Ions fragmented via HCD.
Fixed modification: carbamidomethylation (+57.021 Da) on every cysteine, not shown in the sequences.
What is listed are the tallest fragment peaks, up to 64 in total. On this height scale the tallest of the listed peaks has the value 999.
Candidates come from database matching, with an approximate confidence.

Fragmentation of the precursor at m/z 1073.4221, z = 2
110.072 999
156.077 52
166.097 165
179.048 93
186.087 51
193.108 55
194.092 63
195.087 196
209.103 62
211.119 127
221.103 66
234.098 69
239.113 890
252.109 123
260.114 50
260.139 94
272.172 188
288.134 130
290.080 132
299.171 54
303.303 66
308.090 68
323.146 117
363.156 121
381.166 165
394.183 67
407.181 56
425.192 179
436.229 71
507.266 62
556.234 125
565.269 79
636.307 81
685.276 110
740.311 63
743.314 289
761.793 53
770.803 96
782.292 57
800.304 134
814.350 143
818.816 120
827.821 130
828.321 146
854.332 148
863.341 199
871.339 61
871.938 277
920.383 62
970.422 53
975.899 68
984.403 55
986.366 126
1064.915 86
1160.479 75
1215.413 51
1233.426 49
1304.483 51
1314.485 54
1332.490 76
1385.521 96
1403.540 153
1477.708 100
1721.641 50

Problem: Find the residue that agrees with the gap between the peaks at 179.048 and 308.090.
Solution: Measured gap 129.042 versus residue mass 129.043: a match to glutamate (E).

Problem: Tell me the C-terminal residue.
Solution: The residue is cysteine (C).

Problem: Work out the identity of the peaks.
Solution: 110.072 = imm H, 179.048 = y1, 186.087 = internal NA, 209.103 = internal AH, 211.119 = a2, 221.103 = b2-H2O, 239.113 = b2, 252.109 = internal HN, 260.139 = internal TW-CO, 288.134 = internal TW, 290.080 = y2-H2O, 299.171 = internal NAL, 308.090 = y2, 323.146 = internal AHN, 394.183 = internal AHNA, 407.181 = b3-H2O, 425.192 = b3, 436.229 = internal HNAL, 556.234 = b4, 685.276 = b5, 743.314 = y6, 761.793 = b13-H2O++, 770.803 = b13++, 782.292 = b6-H2O, 800.304 = b6, 814.350 = y7, 818.816 = b14-H2O++, 827.821 = b14++, 828.321 = b14++ isotope, 854.332 = b15-H2O++, 863.341 = b15++, 871.339 = b7, 975.899 = b17-NH3++, 984.403 = b17++, 986.366 = b8, 1064.915 = prec-NH3++, 1160.479 = y10, 1215.413 = b10-H2O, 1233.426 = b10, 1314.485 = b11-H2O, 1332.490 = b11, 1385.521 = b12-H2O, 1403.540 = b12, 1721.641 = y15

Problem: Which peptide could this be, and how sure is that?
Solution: HTWMEDADSCVAHNALEC (prob. 0.99)

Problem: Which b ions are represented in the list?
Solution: b2, b3, b4, b5, b6, b7, b8, b10, b11, b12, b13, b14, b15 and b17.

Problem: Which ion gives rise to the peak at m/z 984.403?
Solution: The peak at m/z 984.403 belongs to b17++, i.e. the first 17 residues (HTWMEDADSCVAHNALE), charge 2+.